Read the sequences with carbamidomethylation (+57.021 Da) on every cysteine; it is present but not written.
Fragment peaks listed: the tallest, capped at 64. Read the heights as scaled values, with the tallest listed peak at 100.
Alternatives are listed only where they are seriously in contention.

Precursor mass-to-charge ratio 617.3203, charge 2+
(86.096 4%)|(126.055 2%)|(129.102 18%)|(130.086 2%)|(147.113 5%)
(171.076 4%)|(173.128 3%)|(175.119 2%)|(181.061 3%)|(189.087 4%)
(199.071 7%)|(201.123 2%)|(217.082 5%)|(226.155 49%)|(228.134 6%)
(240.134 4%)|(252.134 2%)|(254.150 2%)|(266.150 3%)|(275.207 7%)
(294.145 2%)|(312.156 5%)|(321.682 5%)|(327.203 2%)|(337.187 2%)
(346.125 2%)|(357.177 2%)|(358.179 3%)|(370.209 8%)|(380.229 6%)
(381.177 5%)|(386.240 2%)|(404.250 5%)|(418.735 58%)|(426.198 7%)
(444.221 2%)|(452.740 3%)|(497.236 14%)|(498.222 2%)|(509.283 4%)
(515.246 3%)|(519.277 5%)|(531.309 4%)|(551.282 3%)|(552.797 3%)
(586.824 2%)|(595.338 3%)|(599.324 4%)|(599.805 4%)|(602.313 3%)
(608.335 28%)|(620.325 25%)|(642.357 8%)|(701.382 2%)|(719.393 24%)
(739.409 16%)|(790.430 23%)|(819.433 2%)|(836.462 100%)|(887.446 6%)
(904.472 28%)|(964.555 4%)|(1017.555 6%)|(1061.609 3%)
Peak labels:
m/z 147.113: y1 +K
m/z 275.207: y2 +K
m/z 404.250: y3 +E
m/z 519.277: y4 +D
m/z 620.325: y5 +T
m/z 719.393: y6 +V
m/z 790.430: y7 +A
m/z 904.472: y8 +N
m/z 452.740: y8^2
m/z 1017.555: y9 +L
m/z 509.283: y9^2
m/z 552.797: y10^2 +S
m/z 217.082: b2 +ES
m/z 515.246: b5 +LNA
m/z 129.102: y1-H2O
m/z 130.086: y1-NH3
m/z 386.240: y3-H2O
m/z 602.313: y5-H2O
m/z 701.382: y6-H2O
m/z 887.446: y8-NH3
m/z 199.071: b2-H2O
m/z 312.156: b3-H2O
m/z 426.198: b4-H2O
m/z 497.236: b5-H2O
m/z 498.222: b5-NH3
m/z 189.087: a2
m/z 346.125: int. TDE
m/z 86.096: L/I immonium
Sequence: ESLNAVTDEKK (confident)
PTMs: none
Elemental formula: C51H88N14O21
Calculated monoisotopic mass: 1232.6248 Da
Error: +1.0 ppm
Intensity explained: 39%
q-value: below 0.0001
Protein match: Uncharacterized protein (KIW84_074098, A0A9D4VSV0)
Location: 700-710
Taxon: Pisum sativum
Precursor neutral mass: 1232.626 Da

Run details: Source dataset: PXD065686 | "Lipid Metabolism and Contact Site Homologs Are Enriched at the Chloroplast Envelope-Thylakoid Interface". Sample organism: Lathyrus oleraceus. Experimental condition: material: chloroplast membrane fraction; extract: sucrose gradient membrane fraction, in-gel tryptic digest. For digestion, trypsin was used. Data acquired on Orbitrap Eclipse.